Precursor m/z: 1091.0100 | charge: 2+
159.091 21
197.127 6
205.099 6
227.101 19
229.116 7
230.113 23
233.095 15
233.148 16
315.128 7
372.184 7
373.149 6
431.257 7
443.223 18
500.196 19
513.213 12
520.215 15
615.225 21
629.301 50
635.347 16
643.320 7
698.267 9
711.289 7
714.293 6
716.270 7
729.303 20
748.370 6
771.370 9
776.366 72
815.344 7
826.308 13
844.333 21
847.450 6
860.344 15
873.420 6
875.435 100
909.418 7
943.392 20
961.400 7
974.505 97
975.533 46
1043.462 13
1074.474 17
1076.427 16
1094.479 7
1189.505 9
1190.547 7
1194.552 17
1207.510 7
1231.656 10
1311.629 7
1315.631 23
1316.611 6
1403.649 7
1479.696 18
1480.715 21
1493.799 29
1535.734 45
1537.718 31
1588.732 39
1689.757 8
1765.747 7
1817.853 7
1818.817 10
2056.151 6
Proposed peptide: KQDAWFVVDPESGETQMTL
Chance of being right: 0.99
Could also be: none in contention
Modifications: none
Molecular formula: C96H145N23O33S
Calculated monoisotopic mass: 2180.0096 Da
Precursor mass error: -1.9 ppm
Share of listed intensity explained: 53%
Source protein: Serine/threonine-protein kinase/endoribonuclease IRE2 (ERN2, Q76MJ5)
Residues: 129-147
Taxon: Homo sapiens
Precursor neutral mass: 2180.005 Da
Specificity: one end was not made by the enzyme
Marked peaks:
immonium W: 159.091
int(MT-CO): 205.099
int(PE): 227.101
int(TQ): 230.113
int(MT): 233.095
y2+: 233.148
int(QDA): 315.128
b3+: 372.184
int(DAW): 373.149
b4+: 443.223
int(PESGE): 500.196
int(DAWF): 520.215
b5+: 629.301
a6+: 748.370
b6+: 776.366
b7+: 875.435
b16++: 909.418
b8+: 974.505
y10-H2O+: 1074.474
y11-H2O+: 1189.505
y11+: 1207.510
b11+: 1315.631
b14+: 1588.732
b15+: 1689.757

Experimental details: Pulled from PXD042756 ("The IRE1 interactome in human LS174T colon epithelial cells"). This sample is of Homo sapiens origin. The sample: strain: LS174T; material: colon epithelial cell line. The protease used was trypsin. Instrument of acquisition: Q Exactive. The software merged each recognised isotope cluster into one peak at charge 1.